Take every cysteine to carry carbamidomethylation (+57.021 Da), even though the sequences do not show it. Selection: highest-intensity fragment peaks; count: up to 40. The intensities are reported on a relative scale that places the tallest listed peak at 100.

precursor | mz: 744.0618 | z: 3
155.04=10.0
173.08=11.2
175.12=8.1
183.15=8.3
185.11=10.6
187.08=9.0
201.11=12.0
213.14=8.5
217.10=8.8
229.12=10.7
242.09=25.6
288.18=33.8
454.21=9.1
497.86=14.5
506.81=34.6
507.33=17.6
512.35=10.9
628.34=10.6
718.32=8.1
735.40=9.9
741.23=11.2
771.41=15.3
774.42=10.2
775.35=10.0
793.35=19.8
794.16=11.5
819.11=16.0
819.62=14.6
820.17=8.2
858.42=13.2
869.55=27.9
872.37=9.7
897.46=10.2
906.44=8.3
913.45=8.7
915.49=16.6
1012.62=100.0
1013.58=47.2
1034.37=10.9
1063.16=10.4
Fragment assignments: no assignments
Match: unidentified

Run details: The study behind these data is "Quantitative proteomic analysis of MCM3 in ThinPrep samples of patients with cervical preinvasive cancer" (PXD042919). Sample species: Homo sapiens. The sample: material: cervical cytology cells (ThinPrep liquid-based sample); method: Orbitrap Fusion Lumos, DDA. Protease for the digest: trypsin. Fragments were measured at unit resolution, so match them within 0.5 m/z.